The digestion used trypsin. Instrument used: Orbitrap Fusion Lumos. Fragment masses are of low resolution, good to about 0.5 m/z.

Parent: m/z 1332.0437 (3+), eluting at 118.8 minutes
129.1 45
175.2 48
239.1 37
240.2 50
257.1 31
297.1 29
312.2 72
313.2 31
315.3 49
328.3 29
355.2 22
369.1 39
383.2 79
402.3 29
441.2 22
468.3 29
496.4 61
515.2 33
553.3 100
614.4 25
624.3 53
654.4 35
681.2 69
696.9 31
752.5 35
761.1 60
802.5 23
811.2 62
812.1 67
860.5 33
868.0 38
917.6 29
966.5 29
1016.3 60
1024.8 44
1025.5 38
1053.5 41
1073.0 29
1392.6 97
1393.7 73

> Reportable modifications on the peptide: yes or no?
Yes. Modification entry: cyclisation to pyroglutamate on the N-terminus.

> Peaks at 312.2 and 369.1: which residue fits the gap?
The match is glycine (G): gap 56.9, residue mass 57.0.

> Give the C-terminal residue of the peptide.
R = arginine.

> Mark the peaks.
- 175.2: y1 +R
- 312.2: y2 +H
- 369.1: y3 +G
- 654.4: y6 +TAI
- 966.5: y9 +AQL
- 1053.5: y10 +S
- 1392.6: y13 +PEL
- 696.9: y13²⁺
- 761.1: y14²⁺ +K
- 860.5: y16²⁺ +AQ
- 383.2: b4
- 496.4: b5 +L
- 624.3: b7 +GA
- 752.5: b9 +GA
- 811.2: b17²⁺
- 868.0: b18²⁺ +I
- 917.6: b19²⁺ +V
- 1025.5: b21²⁺ +NT
- 802.5: b17-H2O²⁺
- 355.2: a4
- 468.3: a5
- 553.3: y5 or b6
- 681.2: b8 or b15²⁺
- 1393.7: y13 isotope

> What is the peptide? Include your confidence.
[-17.0265]-QEAALGAGAAHSEALNFIVNTILAQKPELSAQLTAIGHR [99%]

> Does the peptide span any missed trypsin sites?
No, none.

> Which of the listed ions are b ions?
b4, b5, b7, b9, b17, b18, b19 and b21.